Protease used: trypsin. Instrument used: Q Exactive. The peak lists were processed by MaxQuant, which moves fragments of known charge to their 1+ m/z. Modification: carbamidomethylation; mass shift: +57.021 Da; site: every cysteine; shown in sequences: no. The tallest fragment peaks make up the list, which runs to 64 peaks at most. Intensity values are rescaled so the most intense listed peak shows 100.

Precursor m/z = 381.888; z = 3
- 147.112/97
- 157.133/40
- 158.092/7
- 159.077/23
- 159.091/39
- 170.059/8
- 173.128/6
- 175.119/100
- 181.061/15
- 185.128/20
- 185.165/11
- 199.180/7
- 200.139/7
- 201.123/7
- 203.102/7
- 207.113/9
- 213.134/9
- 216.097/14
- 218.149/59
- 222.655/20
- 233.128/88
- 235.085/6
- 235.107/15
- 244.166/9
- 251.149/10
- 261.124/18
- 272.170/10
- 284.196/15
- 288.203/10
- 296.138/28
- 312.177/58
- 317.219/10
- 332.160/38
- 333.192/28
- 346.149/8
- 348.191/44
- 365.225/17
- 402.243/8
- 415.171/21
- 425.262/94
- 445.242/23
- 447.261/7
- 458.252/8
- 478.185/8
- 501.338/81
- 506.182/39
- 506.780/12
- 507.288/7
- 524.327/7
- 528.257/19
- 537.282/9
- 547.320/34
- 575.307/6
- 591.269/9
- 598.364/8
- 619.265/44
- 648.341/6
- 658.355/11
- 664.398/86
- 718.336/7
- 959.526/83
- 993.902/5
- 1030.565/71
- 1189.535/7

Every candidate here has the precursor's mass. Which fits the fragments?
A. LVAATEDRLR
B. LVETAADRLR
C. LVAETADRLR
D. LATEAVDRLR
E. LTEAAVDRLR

LATEAVDRLR, labeled D.

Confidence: high
Fragment annotation: 175.119 [y1], 959.526 [y8], 1030.565 [y9], 157.133 [a2], 185.128 [b2], 222.655 [y3++], 365.225 [y6++], 506.780 [y9-H2O++], 288.203 [y2], 158.092 [y1-NH3]